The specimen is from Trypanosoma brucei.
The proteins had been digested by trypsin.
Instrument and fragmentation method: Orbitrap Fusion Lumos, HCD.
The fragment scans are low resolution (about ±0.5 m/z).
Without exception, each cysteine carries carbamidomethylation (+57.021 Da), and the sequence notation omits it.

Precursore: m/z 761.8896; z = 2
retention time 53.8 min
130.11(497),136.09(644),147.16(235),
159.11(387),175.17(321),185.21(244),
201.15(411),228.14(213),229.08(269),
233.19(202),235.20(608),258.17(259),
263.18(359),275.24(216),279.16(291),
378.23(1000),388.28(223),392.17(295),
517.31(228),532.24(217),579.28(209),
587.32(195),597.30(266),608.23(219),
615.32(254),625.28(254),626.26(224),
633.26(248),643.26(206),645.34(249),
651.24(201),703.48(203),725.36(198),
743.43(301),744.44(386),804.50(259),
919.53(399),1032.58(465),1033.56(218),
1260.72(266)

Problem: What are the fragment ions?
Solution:
* 130.11 = y1-NH3
* 136.09 = immonium Y
* 147.16 = y1
* 235.20 = a2
* 258.17 = y2-NH3
* 263.18 = b2
* 275.24 = y2
* 378.23 = b3
* 388.28 = y3
* 517.31 = y4
* 587.32 = b5-NH3
* 615.32 = y5-NH3
* 703.48 = y6
* 804.50 = y7
* 919.53 = y8
* 1032.58 = y9
* 1033.56 = y9 13C
* 1260.72 = y11

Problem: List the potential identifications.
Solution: VYDILDTADEIQK - 99%

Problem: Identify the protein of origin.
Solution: ABC transporter, putative (Tb11.03.0540, Q387J7), residues 391 to 403.

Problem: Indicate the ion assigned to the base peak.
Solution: The peak at m/z 378.23 belongs to b3, i.e. the first 3 residues (VYD), charge 1+.